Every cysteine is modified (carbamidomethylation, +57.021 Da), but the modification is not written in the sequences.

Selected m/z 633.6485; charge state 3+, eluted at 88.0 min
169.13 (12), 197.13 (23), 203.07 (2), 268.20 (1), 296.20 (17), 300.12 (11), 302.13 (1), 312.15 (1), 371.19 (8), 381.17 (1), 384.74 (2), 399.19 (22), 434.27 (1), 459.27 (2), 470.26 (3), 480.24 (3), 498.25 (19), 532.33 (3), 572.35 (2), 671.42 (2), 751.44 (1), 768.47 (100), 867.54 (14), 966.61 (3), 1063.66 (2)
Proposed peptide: EAGLSNAFDSYVDGAVKR (confidence 0.60)
Neutral mass: 1897.924 Da
Marked peaks: 371.19 -> b4
Probable co-eluting peptide: SDPVVPVIANVR, 2+, precursor 633.37. Ions: 203.07 -> b2; 300.12 -> b3; 399.19 -> b4; 459.27 -> y4; 498.25 -> b5; 572.35 -> y5; 671.42 -> y6; 768.47 -> y7; 867.54 -> y8; 966.61 -> y9; 1063.66 -> y10

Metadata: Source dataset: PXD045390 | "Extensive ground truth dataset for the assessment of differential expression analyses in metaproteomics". Digestion protease: trypsin. Note that the data were acquired on Orbitrap Exploris 480 with HCD fragmentation.